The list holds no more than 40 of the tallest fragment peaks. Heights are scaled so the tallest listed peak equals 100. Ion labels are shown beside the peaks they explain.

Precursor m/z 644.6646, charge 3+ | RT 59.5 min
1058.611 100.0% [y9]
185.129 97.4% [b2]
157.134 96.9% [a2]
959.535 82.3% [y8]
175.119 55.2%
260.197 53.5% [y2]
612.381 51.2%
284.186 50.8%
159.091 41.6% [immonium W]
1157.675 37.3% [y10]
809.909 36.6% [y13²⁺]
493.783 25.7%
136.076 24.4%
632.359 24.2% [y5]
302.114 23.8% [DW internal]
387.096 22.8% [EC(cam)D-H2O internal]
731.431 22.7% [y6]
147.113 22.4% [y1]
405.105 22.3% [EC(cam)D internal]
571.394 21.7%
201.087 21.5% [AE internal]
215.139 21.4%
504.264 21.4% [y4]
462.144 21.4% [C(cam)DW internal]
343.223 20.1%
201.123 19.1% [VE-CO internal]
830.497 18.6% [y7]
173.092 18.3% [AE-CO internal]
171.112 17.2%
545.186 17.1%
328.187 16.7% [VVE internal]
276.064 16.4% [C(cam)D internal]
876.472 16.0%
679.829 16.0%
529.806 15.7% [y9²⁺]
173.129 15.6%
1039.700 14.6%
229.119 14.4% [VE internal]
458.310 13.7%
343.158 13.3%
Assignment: IAEC(cam)DWVVEVVKEDLK
Chance of being right: 99%
Calculated monoisotopic mass: 1930.9710 Da; Precursor mass error: +0.5 ppm; Explained intensity: 69%; Bonds covered: 11 of 15; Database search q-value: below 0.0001; Protein match: 3-hydroxyacyl-CoA dehydrogenase (MXAN_5136, Q1D233); Residues: 93-108; Stretches of unproven order: I1-A2, C4-W6, E13-D14

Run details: Derived from Myxococcus xanthus DK 1622. Recorded for this sample: strain: DK1622 derivative. Peptides were generated by digestion with trypsin. Spectrometer: Q Exactive.